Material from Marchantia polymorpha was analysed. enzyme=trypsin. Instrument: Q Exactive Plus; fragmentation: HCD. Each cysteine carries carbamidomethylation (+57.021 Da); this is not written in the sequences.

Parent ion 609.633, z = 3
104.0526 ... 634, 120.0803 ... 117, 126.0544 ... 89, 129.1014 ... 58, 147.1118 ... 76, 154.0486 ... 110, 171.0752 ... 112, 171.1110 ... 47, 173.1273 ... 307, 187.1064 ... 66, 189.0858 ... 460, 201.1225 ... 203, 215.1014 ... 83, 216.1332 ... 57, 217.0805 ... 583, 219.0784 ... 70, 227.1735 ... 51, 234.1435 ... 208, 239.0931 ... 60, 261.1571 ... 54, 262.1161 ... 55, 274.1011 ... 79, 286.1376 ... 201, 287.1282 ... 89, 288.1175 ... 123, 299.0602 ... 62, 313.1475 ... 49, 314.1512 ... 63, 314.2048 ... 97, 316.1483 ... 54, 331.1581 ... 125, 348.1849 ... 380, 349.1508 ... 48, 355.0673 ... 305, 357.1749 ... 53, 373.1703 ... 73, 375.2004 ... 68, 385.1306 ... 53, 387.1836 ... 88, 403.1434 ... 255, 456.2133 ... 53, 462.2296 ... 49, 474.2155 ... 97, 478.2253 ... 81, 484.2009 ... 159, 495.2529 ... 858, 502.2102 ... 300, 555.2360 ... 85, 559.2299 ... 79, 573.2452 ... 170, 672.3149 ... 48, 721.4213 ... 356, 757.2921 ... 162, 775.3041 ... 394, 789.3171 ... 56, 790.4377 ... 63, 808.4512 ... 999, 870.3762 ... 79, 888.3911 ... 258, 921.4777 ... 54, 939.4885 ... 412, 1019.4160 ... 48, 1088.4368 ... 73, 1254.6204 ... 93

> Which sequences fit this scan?
SEADVASDLMSILFNSK
Estimated confidence: high
Also possible: nothing close

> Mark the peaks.
104.0526 M immonium | 120.0803 F immonium | 129.1014 y(1)-H2O | 147.1118 y(1) | 171.1110 internal VA | 173.1273 internal SI-CO | 187.1064 internal DV-CO | 189.0858 a(2) | 201.1225 internal SI | 215.1014 internal DV | 216.1332 y(2)-H2O | 217.0805 b(2) | 219.0784 internal MS | 227.1735 internal IL | 234.1435 y(2) | 261.1571 internal LF | 262.1161 internal FN | 274.1011 internal ASD | 286.1376 internal ADV | 288.1175 b(3) | 314.2048 internal SIL | 316.1483 internal SDL | 331.1581 y(3)-NH3 | 348.1849 y(3) | 349.1508 internal FNS | 357.1749 internal ADVA | 373.1703 internal DVAS | 375.2004 internal LFN | 385.1306 b(4)-H2O | 387.1836 internal ASDL | 403.1434 b(4) | 462.2296 internal LFNS | 474.2155 a(5) | 478.2253 y(4)-NH3 | 484.2009 b(5)-H2O | 495.2529 y(4) | 502.2102 b(5) | 555.2360 b(6)-H2O | 573.2452 b(6) | 721.4213 y(6) | 757.2921 b(8)-H2O | 775.3041 b(8) | 790.4377 y(7)-H2O | 808.4512 y(7) | 870.3762 b(9)-H2O | 888.3911 b(9) | 921.4777 y(8)-H2O | 939.4885 y(8) | 1254.6204 y(11)

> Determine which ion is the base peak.
m/z 808.4512 corresponds to y(7), i.e. the last 7 residues (SILFNSK), charge 1+.